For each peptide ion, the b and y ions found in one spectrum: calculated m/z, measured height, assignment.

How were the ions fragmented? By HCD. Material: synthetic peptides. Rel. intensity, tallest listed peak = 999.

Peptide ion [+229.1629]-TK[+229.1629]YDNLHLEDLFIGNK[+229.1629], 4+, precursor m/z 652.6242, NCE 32
(330.716 20) (y4++)
(376.276 70) (y1)
(444.255 120) (b7+++)
(481.950 60) (b8+++)
(483.787 30) (b4++)
(490.319 90) (y2)
(524.964 110) (b9+++)
(540.808 30) (b5++)
(547.340 539) (y3)
(563.307 999) (b10+++)
(597.350 130) (b6++)
(601.001 360) (b11+++)
(650.024 100) (b12+++)
(660.424 220) (y4)
(665.880 120) (b7++)
(722.422 40) (b8++)
(786.943 30) (b9++)
(807.493 100) (y5)
(844.456 200) (b10++)
(900.998 130) (b11++)
(920.577 20) (y6)
(974.533 70) (b12++)
(1035.604 20) (y7)
(1164.646 20) (y8)

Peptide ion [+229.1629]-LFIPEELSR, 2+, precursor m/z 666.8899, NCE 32
(175.119 390) (y1)
(262.151 50) (y2)
(343.254 639) (b1)
(365.690 10) (y6++)
(375.235 350) (y3)
(490.323 649) (b2)
(504.278 360) (y4)
(603.407 999) (b3)
(633.320 20) (y5)
(700.460 10) (b4)
(730.373 679) (y6)
(829.502 280) (b5)
(843.457 220) (y7)
(958.545 360) (b6)
(990.525 569) (y8)
(1071.629 110) (b7)
(1158.661 110) (b8)

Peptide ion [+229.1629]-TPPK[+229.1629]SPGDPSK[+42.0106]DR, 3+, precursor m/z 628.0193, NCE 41
(175.119 220) (y1)
(290.146 10) (y2)
(331.218 270) (b1)
(441.794 40) (b4++)
(457.222 10) (y8++)
(460.251 10) (y3)
(485.310 60) (b5++)
(547.283 10) (y4)
(562.347 20) (b7++)
(619.861 380) (b8++)
(644.336 999) (y5)
(679.367 20) (y10++)
(711.903 20) (b10++)
(727.894 80) (y11++)
(776.420 230) (y12++)
(854.470 20) (b12++)
(913.437 60) (y8)
(1000.469 40) (y9)

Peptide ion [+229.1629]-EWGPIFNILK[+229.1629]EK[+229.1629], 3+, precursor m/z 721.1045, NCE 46
(359.213 999) (b1)
(376.276 360) (y1)
(431.792 50) (y3++)
(505.318 350) (y2)
(544.876 40) (y5++)
(545.292 410) (b2)
(601.897 30) (y6++)
(602.314 949) (b3)
(675.431 80) (y7++)
(699.366 150) (b4)
(731.974 20) (y8++)
(780.500 40) (y9++)
(809.011 40) (y10++)
(812.450 450) (b5)
(828.997 20) (b10++)
(862.576 200) (y3)
(959.519 140) (b6)
(975.660 200) (y4)
(1073.562 280) (b7)
(1088.744 50) (y5)
(1186.646 80) (b8)
(1202.787 80) (y6)
(1299.730 50) (b9)
(1349.856 70) (y7)

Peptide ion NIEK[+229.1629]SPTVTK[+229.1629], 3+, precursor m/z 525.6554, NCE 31
(228.134 350) (b2)
(357.177 110) (b3)
(357.721 140) (b4++)
(376.276 470) (y1)
(387.750 360) (y5++)
(401.237 70) (b5++)
(431.266 30) (y6++)
(477.323 999) (y2)
(576.392 549) (y3)
(609.895 410) (y7++)
(674.416 829) (y8++)
(677.440 370) (y4)
(714.435 210) (b4)
(774.492 949) (y5)
(801.467 350) (b5)
(861.524 230) (y6)

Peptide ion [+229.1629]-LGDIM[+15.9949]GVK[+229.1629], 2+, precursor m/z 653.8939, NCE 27
(343.254 270) (b1)
(376.276 270) (y1)
(400.276 70) (b2)
(475.344 30) (y2)
(515.303 999) (b3)
(532.366 140) (y3)
(628.387 160) (b4)
(679.401 90) (y4)
(775.422 50) (b5)
(792.485 350) (y5)
(832.444 30) (b6)
(931.512 40) (b7)
(964.534 110) (y7)

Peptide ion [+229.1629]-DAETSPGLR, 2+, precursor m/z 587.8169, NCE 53
(175.119 999) (y1)
(288.203 50) (y2)
(345.197 719) (b1)
(416.234 380) (b2)
(442.277 260) (y4)
(529.309 70) (y5)
(545.277 629) (b3)
(630.357 100) (y6)
(646.325 240) (b4)
(733.357 150) (b5)
(759.400 20) (y7)
(830.437 110) (y8)
(887.431 20) (b7)

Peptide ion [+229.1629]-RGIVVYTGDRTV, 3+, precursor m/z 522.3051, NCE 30
(118.086 120) (y1)
(219.134 220) (y2)
(222.150 160) (b2++)
(278.692 110) (b3++)
(328.226 629) (b4++)
(375.235 569) (y3)
(377.760 729) (b5++)
(459.292 589) (b6++)
(509.816 430) (b7++)
(547.283 819) (y5)
(595.840 500) (b9++)
(648.331 999) (y6)
(655.445 360) (b4)
(754.514 180) (b5)
(811.394 919) (y7)
(910.463 310) (y8)

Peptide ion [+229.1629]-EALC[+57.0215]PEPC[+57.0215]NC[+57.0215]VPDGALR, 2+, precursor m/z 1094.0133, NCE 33
(175.119 160) (y1)
(288.203 20) (y2)
(359.213 320) (b1)
(416.262 999) (y4)
(430.250 390) (b2)
(531.289 20) (y5)
(543.334 450) (b3)
(628.341 280) (y6)
(629.787 40) (y11++)
(703.365 589) (b4)
(727.410 40) (y7)
(742.835 20) (y13++)
(822.850 30) (y14++)
(887.440 40) (y8)
(929.460 370) (b6)
(1001.483 40) (y9)
(1161.514 10) (y10)
(1186.543 20) (b8)
(1258.567 310) (y11)
(1300.586 20) (b9)
(1387.609 20) (y12)
(1460.617 30) (b10)
(1484.662 260) (y13)
(1559.685 50) (b11)
(1644.693 70) (y14)
(1757.777 20) (y15)
(1771.765 40) (b13)
(1828.786 30) (b14)

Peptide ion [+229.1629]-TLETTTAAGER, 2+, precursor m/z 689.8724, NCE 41
(175.119 999) (y1)
(304.162 30) (y2)
(331.218 460) (b1)
(361.183 80) (y3)
(432.220 110) (y4)
(444.302 240) (b2)
(503.257 110) (y5)
(573.345 410) (b3)
(604.305 70) (y6)
(674.392 200) (b4)
(705.353 120) (y7)
(775.440 170) (b5)
(806.400 250) (y8)
(876.488 190) (b6)
(935.443 160) (y9)
(947.525 90) (b7)
(1018.562 60) (b8)
(1048.527 120) (y10)

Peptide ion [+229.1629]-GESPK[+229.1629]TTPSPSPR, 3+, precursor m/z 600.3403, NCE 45
(175.119 692) (y1)
(272.172 507) (y2)
(287.192 307) (b1)
(359.204 61) (y3)
(416.234 860) (b2)
(456.257 522) (y4)
(479.292 630) (b5++)
(503.266 722) (b3)
(529.816 430) (b6++)
(543.289 77) (y5)
(580.340 615) (b7++)
(640.341 999) (y6)
(648.877 277) (y10++)
(672.382 492) (b9++)
(692.393 200) (y11++)
(741.389 307) (y7)
(812.951 184) (b12++)
(842.437 384) (y8)

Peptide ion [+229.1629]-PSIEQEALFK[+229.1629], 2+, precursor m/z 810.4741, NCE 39
(327.223 50) (b1)
(376.276 999) (y1)
(414.255 879) (b2)
(523.344 789) (y2)
(527.339 440) (b3)
(636.428 350) (y3)
(656.382 609) (b4)
(707.465 410) (y4)
(784.440 350) (b5)
(836.508 160) (y5)
(913.483 519) (b6)
(964.567 150) (y6)
(984.520 470) (b7)
(1093.609 140) (y7)
(1097.604 230) (b8)
(1206.693 30) (y8)
(1244.672 80) (b9)
(1293.725 40) (y9)

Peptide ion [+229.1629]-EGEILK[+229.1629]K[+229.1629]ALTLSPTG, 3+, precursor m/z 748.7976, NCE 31
(177.087 98) (y2)
(274.140 999) (y3)
(359.213 98) (b1)
(361.172 268) (y4)
(545.277 73) (b3)
(564.855 98) (b6++)
(737.474 49) (y10++)
(779.003 171) (b8++)
(794.016 24) (y11++)
(835.545 171) (b9++)
(850.558 73) (y12++)
(886.068 244) (b10++)
(942.610 341) (b11++)
(943.590 122) (y14++)
(986.127 804) (b12++)
(1116.683 24) (y9)

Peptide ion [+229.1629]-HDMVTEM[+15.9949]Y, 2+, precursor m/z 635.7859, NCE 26
(182.081 300) (y1)
(329.117 739) (y2)
(471.731 509) (b6++)
(482.256 150) (b2)
(545.249 669) (b7++)
(613.297 500) (b3)
(712.365 969) (b4)
(813.413 609) (b5)
(942.455 999) (b6)
(1089.491 240) (b7)